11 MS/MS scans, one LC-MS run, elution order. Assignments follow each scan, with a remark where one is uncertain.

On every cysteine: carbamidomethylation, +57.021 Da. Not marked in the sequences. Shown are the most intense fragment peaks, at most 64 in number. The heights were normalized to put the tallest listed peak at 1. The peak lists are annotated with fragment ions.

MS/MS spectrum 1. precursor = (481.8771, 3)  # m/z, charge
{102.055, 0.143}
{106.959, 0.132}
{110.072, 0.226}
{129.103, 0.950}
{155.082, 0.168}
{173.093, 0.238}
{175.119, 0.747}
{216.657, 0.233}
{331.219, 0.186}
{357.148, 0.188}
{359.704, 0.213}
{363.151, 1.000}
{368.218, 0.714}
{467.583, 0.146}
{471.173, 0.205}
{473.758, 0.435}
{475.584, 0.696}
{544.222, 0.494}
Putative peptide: unknown

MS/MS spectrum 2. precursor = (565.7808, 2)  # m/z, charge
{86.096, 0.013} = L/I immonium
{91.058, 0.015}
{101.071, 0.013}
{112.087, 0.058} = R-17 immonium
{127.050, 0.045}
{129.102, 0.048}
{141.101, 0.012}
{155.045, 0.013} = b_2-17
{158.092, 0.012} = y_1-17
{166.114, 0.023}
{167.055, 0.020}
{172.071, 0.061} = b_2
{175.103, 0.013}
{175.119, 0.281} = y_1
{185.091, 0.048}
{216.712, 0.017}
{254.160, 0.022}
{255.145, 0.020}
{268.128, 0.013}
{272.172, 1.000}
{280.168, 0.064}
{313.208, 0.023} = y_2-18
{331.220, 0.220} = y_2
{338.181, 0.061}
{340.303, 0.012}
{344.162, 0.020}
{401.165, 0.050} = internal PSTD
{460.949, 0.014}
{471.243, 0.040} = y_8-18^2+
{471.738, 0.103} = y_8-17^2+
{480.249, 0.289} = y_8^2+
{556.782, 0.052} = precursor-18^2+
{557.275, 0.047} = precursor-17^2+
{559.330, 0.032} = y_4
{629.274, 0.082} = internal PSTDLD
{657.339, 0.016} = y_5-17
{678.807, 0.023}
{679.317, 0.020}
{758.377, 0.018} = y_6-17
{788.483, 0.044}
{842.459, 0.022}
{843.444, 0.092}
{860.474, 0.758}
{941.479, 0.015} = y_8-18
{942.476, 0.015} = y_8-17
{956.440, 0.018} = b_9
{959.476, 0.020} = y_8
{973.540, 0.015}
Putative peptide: GNPSTDLDRR (confidence 80%) or anything else (confidence 20%)

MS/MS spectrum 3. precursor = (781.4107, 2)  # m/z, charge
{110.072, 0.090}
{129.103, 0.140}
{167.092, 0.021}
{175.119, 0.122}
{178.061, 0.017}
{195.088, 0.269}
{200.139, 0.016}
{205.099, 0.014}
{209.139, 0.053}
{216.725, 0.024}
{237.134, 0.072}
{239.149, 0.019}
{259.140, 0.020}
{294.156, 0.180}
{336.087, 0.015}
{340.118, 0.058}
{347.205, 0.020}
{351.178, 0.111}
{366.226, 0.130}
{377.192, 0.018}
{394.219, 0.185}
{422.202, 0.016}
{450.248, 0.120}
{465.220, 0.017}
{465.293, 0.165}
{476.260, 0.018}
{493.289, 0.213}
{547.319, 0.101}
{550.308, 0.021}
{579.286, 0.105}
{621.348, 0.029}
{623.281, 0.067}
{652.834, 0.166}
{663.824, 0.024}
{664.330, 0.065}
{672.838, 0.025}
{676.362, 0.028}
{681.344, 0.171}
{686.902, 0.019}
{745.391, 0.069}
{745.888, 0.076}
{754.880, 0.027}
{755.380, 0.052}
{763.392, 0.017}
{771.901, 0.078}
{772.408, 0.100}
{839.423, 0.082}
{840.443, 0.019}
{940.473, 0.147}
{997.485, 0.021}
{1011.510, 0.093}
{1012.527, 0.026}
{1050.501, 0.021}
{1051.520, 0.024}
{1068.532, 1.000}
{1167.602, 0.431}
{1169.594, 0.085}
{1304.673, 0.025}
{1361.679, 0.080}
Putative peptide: not identified
Part of the spectrum fits: AKGHVGATYESIATR (2+), giving y_1 175.119, b_2 200.139, y_3 347.205, b_4 394.219, b_5 493.289, y_5 547.319, b_6 550.308, b_7 621.348, y_6 676.362, y_7 839.423, y_8 940.473, y_9 1011.510, y_10 1068.532, y_11 1167.602, y_13 1361.679

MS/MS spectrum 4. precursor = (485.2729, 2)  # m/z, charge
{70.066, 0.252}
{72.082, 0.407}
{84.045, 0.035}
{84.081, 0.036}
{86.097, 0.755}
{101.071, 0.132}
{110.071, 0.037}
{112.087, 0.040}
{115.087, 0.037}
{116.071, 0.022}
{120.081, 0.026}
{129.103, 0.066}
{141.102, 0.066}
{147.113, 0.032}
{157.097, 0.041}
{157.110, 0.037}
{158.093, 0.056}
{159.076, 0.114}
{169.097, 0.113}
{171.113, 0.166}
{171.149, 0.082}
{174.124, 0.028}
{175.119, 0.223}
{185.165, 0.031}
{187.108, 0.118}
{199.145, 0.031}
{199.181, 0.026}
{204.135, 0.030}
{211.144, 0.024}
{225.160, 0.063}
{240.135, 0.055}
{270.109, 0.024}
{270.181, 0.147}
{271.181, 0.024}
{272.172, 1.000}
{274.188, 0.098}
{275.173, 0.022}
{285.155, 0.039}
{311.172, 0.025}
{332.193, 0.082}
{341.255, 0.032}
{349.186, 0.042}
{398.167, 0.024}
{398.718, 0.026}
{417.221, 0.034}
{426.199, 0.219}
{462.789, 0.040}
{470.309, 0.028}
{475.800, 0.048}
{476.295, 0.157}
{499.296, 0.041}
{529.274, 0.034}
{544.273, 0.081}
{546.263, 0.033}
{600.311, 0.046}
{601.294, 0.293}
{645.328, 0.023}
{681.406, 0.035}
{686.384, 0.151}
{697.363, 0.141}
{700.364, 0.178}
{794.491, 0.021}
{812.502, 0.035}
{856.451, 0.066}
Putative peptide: none found

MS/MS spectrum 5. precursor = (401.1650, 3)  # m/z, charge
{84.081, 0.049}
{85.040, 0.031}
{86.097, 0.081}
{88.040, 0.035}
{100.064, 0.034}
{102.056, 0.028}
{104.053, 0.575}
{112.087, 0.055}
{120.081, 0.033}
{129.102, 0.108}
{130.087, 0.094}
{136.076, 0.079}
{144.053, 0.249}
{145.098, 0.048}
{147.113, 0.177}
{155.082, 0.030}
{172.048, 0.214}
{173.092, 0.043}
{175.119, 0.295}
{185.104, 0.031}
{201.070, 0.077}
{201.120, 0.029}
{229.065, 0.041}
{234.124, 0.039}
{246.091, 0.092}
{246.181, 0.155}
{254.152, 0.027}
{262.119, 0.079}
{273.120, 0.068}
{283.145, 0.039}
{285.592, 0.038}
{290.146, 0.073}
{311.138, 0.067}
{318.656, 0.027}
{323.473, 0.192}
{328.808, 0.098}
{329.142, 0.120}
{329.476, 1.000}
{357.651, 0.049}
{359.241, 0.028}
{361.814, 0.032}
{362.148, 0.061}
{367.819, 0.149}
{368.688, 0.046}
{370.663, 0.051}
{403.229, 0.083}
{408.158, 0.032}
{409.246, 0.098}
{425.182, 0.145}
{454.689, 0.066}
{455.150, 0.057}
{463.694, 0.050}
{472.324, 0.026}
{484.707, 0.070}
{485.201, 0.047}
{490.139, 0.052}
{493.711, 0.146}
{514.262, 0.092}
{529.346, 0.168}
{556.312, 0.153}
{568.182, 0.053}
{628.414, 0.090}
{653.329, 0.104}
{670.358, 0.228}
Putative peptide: unidentified

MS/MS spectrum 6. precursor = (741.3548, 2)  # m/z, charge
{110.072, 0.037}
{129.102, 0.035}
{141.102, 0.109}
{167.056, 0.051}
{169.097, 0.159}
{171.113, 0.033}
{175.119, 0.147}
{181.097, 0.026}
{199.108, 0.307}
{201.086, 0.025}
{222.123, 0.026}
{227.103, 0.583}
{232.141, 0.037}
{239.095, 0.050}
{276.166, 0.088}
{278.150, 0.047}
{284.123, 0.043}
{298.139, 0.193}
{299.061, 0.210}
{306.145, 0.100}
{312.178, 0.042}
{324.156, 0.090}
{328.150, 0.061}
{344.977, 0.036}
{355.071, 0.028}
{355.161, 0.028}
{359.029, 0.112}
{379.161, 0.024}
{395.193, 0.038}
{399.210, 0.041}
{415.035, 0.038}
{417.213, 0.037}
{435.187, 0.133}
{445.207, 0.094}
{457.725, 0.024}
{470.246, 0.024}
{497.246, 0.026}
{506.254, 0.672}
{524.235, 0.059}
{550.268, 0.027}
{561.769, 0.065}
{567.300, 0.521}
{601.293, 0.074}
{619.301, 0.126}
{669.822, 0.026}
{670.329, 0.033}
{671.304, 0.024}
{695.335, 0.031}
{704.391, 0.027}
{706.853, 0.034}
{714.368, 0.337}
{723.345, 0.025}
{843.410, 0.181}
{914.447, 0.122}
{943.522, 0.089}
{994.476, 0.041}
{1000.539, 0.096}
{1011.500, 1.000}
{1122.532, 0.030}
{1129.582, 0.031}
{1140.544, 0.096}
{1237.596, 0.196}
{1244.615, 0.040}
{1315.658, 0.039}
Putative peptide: not identified

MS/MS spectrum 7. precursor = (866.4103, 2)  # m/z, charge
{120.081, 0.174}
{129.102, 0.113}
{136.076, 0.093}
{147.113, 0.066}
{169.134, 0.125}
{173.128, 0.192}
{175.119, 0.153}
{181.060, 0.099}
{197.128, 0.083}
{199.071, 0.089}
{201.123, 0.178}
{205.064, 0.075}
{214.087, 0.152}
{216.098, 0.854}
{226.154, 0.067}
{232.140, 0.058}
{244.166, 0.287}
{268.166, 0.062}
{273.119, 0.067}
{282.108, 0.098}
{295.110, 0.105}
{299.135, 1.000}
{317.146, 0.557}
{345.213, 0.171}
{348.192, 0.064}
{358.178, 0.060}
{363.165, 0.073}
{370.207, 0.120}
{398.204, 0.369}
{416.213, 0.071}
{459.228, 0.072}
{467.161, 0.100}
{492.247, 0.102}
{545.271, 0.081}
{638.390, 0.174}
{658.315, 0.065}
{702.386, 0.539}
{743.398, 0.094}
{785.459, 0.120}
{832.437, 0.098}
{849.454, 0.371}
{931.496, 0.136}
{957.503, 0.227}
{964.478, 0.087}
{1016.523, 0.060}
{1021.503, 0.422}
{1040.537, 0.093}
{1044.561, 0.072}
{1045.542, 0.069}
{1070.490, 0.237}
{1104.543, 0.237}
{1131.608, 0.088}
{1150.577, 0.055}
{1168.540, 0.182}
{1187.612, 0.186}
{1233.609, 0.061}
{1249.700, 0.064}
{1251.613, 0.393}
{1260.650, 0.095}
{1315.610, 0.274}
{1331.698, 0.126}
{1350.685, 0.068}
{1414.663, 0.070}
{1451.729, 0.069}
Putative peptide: unknown

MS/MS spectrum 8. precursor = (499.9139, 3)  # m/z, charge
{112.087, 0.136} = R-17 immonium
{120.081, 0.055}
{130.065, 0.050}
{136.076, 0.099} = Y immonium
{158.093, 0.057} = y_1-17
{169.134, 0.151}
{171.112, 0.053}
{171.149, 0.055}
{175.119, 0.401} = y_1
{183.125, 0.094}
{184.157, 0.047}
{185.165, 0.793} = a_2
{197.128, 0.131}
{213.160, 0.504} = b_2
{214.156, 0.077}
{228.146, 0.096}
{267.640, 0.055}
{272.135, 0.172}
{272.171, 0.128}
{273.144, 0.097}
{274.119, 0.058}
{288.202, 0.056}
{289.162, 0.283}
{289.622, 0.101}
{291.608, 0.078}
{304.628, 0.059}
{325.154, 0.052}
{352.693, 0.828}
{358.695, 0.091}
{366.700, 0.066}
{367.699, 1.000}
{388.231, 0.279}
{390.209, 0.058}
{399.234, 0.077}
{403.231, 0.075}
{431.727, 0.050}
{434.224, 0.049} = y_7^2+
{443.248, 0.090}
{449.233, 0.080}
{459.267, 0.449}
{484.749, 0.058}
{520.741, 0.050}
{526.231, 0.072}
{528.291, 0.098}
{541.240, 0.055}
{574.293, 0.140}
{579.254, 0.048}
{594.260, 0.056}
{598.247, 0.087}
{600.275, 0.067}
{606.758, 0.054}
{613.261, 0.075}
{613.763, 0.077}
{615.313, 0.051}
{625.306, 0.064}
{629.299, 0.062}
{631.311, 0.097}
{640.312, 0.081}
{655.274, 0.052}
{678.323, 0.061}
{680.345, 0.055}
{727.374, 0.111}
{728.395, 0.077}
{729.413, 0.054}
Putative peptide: IVSSEDAQSRSYR (confidence 35%) or anything else (confidence 65%)

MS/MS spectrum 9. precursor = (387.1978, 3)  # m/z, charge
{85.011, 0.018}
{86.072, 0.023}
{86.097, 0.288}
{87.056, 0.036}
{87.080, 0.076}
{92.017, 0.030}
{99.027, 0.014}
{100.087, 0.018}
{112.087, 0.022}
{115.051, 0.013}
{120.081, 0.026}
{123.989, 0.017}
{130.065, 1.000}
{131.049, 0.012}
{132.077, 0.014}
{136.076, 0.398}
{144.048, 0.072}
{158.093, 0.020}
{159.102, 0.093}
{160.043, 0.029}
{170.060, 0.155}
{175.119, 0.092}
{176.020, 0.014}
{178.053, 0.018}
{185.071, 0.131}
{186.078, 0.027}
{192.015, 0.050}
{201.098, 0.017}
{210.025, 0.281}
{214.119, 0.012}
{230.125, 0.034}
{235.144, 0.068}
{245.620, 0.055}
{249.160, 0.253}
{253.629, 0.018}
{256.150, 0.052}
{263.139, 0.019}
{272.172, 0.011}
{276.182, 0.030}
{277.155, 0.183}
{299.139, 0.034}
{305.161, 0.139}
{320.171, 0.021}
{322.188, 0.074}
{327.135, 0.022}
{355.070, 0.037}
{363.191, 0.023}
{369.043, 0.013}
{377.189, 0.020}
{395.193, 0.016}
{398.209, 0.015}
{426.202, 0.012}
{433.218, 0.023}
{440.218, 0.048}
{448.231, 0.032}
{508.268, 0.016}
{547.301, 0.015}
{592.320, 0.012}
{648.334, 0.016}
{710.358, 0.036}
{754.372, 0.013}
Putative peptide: unassigned

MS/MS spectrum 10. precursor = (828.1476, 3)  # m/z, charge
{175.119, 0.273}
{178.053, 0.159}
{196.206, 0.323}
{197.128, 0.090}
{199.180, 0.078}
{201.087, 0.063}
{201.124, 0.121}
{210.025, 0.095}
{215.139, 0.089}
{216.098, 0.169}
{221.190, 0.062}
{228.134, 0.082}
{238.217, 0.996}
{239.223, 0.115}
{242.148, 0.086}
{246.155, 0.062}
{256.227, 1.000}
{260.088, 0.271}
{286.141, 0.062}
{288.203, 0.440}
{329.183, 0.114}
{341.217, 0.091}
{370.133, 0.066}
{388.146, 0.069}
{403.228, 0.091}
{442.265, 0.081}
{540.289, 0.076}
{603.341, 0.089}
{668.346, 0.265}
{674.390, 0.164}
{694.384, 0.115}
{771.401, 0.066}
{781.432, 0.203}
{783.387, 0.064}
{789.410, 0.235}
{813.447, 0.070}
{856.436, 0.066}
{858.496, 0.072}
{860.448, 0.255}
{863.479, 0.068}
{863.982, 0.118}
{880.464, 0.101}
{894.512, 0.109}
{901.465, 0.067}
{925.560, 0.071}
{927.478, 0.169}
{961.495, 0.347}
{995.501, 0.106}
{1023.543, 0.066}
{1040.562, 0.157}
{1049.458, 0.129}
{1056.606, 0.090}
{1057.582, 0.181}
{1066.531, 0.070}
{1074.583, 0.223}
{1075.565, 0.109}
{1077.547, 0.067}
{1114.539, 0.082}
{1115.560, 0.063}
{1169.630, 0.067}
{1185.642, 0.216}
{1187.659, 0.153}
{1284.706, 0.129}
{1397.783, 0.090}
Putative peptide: no confident match

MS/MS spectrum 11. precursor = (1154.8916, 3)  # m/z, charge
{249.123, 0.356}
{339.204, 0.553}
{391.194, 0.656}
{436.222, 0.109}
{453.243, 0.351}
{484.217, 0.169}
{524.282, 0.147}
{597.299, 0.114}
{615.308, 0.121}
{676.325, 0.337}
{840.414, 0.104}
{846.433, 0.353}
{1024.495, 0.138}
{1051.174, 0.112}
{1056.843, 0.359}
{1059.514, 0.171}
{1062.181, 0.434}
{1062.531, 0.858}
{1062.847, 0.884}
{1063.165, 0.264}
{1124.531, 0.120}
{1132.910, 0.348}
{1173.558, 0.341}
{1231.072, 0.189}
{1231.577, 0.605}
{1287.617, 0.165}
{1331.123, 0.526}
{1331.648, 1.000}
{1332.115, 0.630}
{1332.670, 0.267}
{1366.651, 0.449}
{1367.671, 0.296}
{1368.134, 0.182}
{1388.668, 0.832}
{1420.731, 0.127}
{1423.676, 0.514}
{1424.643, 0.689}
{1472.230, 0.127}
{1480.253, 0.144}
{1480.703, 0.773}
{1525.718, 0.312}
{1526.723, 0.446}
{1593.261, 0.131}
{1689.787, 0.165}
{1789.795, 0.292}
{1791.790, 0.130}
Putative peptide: no confident match

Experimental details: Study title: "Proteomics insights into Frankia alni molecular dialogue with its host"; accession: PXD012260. This sample is of Frankia alni ACN14a origin. Recorded for this sample: strain: ACN14a. Digested with trypsin. The mass spectrometer was Q Exactive.